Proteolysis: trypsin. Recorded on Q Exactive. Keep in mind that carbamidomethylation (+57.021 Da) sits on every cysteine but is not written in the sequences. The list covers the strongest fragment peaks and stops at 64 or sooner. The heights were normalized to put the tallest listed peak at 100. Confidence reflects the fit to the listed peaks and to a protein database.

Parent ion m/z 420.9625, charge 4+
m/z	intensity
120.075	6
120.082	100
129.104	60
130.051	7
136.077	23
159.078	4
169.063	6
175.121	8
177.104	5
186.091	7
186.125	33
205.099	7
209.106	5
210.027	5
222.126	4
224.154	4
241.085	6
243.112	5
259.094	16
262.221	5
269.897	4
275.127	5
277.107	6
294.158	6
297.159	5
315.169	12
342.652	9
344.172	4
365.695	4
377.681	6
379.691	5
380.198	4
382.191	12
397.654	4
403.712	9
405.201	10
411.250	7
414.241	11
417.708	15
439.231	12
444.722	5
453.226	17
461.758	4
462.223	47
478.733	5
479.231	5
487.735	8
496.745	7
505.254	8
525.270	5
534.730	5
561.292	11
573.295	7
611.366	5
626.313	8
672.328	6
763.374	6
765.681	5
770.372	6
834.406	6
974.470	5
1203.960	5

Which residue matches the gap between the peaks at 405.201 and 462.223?
The match is glycine (G): gap 57.022, residue mass 57.021.

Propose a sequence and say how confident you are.
FGQGVHHAASQVGKEE - confident, 99%

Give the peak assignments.
120.082 is imm. F | 130.051 is y1-H2O | 159.078 is int AS | 177.104 is a2 | 186.091 is int GQ | 186.125 is int GK | 205.099 is b2 | 209.106 is int HA | 243.112 is int GQG | 259.094 is y2-H2O | 275.127 is int HH | 277.107 is y2 | 294.158 is int GVH | 297.159 is int SQV-H2O | 315.169 is int SQV | 379.691 is y7-H2O^2+ | 382.191 is b7^2+ | 405.201 is y3 | 414.241 is int VGKE | 417.708 is b8^2+ | 444.722 is b9-NH3^2+ | 453.226 is b9^2+ | 462.223 is y4 | 487.735 is b10-H2O^2+ | 496.745 is b10^2+ | 561.292 is y5 | 626.313 is b6 | 672.328 is y6-NH3 | 763.374 is b7 | 834.406 is b8 | 974.470 is b10-H2O

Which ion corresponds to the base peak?
At m/z 120.082 the ion is imm. F, which denotes the immonium ion of phenylalanine.

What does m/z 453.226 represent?
Ion b9^2+ is the peak at m/z 453.226: the first 9 residues (FGQGVHHAA), charge 2+.

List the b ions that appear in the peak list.
b2, b6, b7, b8, b9 and b10.

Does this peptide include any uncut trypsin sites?
n = 1; after K14.